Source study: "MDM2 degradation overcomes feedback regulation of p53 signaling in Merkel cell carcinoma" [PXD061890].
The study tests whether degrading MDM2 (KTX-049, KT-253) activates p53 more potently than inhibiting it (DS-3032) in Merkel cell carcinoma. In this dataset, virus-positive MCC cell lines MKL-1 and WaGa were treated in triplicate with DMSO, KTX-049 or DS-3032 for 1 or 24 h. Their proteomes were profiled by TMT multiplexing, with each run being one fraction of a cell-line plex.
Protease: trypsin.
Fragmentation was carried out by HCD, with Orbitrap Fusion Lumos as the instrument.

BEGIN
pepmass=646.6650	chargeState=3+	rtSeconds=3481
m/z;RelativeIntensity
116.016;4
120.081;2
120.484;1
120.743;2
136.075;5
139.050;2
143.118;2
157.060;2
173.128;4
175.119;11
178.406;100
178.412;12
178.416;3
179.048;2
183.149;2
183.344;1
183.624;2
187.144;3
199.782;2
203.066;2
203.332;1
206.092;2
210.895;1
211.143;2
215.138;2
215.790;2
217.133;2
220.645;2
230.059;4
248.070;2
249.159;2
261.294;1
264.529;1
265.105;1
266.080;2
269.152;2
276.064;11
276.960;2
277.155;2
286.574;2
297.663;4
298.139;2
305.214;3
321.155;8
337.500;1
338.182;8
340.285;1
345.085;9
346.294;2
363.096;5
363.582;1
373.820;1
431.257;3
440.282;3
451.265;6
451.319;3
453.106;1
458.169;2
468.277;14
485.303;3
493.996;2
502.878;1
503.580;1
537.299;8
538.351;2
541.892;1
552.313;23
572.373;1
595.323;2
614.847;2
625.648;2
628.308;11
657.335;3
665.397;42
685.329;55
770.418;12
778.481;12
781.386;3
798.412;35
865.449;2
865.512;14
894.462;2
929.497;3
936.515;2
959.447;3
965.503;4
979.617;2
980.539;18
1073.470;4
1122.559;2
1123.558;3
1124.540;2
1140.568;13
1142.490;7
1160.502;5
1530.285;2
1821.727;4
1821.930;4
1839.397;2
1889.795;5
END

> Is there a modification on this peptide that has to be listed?
Yes. To report: a TMTpro tag on the N-terminus, carbamidomethylation on C2 and carbamidomethylation on C5.

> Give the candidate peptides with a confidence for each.
[TMTpro]-YC[Carbamidomethyl]GLC[Carbamidomethyl]DSIITIYR
Confidence in the match: secure, 99%
Competing matches: none in contention

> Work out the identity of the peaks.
{"685.329": "b3", "665.397": "y5", "798.412": "b4", "552.313": "y4", "980.539": "y8", "468.277": "b1", "865.512": "y7", "1140.568": "y9", "778.481": "y6", "770.418": "a4", "276.064": "int(C[Carbamidomethyl]D)", "628.308": "b2", "175.119": "y1", "345.085": "int(C[Carbamidomethyl]DS-H2O)", "321.155": "y2-NH3", "338.182": "y2", "1142.490": "b7-H2O", "451.265": "y3", "363.096": "int(C[Carbamidomethyl]DS)", "1160.502": "b7", "136.075": "immonium Y", "1073.470": "b6", "305.214": "intact tag", "657.335": "a3", "440.282": "a1", "187.144": "int(IT-CO)", "1123.558": "y9-H2O 13C", "1122.559": "y9-H2O", "203.066": "int(DS)", "249.159": "int(IY-CO)", "277.155": "int(IY)", "248.070": "int(C[Carbamidomethyl]D-CO)", "215.138": "int(IT)"}

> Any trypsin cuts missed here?
There are none.

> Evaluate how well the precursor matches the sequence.
The calculated m/z equals 646.6643; accordingly, the error equals +1.0 ppm.